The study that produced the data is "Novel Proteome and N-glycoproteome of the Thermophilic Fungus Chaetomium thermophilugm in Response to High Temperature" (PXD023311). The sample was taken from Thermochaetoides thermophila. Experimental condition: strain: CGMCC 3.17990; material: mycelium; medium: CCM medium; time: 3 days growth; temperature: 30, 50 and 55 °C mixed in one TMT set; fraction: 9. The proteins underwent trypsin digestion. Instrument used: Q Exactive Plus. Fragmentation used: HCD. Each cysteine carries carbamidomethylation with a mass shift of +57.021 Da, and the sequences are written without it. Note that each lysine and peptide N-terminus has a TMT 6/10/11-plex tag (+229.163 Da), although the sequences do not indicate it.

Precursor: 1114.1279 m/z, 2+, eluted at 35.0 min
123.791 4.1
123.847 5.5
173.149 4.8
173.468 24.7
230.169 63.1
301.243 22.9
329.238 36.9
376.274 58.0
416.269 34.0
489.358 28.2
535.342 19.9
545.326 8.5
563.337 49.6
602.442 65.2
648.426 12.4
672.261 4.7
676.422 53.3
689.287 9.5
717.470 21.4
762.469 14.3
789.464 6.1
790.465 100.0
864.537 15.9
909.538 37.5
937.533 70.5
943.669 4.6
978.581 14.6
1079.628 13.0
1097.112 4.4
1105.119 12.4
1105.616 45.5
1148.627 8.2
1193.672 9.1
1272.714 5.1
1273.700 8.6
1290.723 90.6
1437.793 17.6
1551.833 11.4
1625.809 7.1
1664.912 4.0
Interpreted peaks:
mz,ion
376.274,y1
489.358,y2
602.442,y3
717.470,y4
864.537,y5
978.581,y6
1079.628,y7
1193.672,y8
1290.723,y9
1437.793,y10
1551.833,y11
1664.912,y12
329.238,b1
416.269,b2
563.337,b3
676.422,b4
790.465,b5
937.533,b6
1148.627,b8
1625.809,b12
1272.714,y9-18
1273.700,y9-17
545.326,b3-18
301.243,a1
535.342,a3
648.426,a4
762.469,a5
909.538,a6
1105.119,precursor-18^2
1105.616,precursor-17^2
689.287,PNTNFD internal
230.169,whole tag
Sequences that fit:
* VSFLNFPNTNFDLLK (99%)
Calculated monoisotopic mass: 2226.2454 Da | Precursor mass error: -1.9 ppm | Protein match: Xaa-Pro aminopeptidase (CTHT_0021370, G0S3I4)